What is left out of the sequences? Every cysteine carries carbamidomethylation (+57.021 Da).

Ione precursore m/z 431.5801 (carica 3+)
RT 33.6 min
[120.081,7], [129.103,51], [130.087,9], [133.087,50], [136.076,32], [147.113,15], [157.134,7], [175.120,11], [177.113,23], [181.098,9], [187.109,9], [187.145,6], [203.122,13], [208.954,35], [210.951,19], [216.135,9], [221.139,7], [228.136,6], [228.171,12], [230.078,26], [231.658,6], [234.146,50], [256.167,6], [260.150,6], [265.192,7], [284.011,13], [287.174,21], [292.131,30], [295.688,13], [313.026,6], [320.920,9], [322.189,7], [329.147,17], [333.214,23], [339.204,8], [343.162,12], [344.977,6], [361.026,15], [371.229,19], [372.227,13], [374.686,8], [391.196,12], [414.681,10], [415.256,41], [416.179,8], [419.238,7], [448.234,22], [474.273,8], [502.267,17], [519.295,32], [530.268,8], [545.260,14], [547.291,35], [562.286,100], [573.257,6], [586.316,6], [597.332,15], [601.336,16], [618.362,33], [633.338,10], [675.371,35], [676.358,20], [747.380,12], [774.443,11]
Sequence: VKYQVINN[Deamidated]VSK (prob. 90%) / VKYQVIN[Deamidated]NVSK (prob. 5%)
The doubt is over which residue is modified.
Mods: deamidation on N8
Explained intensity: 47%
Bonds covered: 8 of 10
Protein match: Anoctamin-6 (ANO6, Q4KMQ2)
Residues whose order the peaks leave open: Y3-Q4, N7-N8
Interpreted peaks (first sequence): y5 562.29; y1-18 129.10; y2 234.15; y6 675.37; b5 618.36; Imm-Y 136.08; b4 519.30; y3 333.21; int. NN[Deamidated]V 329.15; b4-17 502.27; b5-17 601.34; y10(2+) 597.33; y1 147.11; y5-17 545.26; int. YQV 391.20; b2 228.17; int. INN[Deamidated] 343.16; y7 774.44; y1-17 130.09; y2-18 216.14; int. NN[Deamidated]VS 416.18; b4(2+) 260.15

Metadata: The sample under study is from Homo sapiens. Digestion protease: trypsin. The technique used to fragment the peptides was HCD.